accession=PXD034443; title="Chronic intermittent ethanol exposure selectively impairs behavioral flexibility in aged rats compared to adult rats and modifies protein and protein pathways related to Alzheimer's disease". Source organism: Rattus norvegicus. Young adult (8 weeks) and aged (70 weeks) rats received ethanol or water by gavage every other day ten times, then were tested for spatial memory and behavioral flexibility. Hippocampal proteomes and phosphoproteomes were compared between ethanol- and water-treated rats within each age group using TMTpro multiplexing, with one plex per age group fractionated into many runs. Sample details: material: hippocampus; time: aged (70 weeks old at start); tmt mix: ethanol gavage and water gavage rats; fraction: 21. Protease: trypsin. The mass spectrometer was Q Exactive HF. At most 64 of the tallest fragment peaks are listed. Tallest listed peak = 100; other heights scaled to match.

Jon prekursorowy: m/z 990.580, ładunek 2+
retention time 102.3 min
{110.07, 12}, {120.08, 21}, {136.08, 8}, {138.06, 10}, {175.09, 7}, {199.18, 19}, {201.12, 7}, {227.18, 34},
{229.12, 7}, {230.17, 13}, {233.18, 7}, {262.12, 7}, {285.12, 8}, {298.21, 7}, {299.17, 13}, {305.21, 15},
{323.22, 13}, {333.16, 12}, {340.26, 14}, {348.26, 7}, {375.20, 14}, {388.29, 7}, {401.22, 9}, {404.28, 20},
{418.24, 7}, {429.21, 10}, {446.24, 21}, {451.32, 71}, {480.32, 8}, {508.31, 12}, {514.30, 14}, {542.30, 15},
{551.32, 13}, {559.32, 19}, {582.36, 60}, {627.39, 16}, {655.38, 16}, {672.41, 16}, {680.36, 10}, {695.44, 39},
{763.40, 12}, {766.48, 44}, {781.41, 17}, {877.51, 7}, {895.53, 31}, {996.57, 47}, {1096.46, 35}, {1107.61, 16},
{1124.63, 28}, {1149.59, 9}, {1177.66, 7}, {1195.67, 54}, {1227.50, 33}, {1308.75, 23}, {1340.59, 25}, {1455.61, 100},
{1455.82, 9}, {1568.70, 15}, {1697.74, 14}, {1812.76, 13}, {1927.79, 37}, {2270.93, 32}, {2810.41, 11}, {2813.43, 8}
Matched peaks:
y1 +K(+304.21): 451.32
y2 +M: 582.36
y3 +L: 695.44
y4 +A: 766.48
y5 +E: 895.53
y6 +T: 996.57
y7 +Q: 1124.63
y8 +A: 1195.67
y9 +L: 1308.75
y10 +F: 1455.82
b2 +IL: 227.18
b3 +L: 340.26
b6 +ANF: 672.41
y5-18: 877.51
y7-17: 1107.61
y8-18: 1177.66
b5-17: 508.31
b6-17: 655.38
a2: 199.18
internal-NF: 262.12
internal-LLA: 298.21
internal-LAN: 299.17
internal-ANF: 333.16
internal-NFL: 375.20
internal-LANF: 446.24
Imm-F: 120.08
tag ion: 305.21
ID: ILLANFLAQTEALMK(+304.21)
Probability correct: 0.99
Also possible: none
Chemical formula: C85[13C]7H155N19[15N]2O24S
Explained intensity: 52%
Bonds covered: 12 of 14
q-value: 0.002
Neutral mass: 1979.145 Da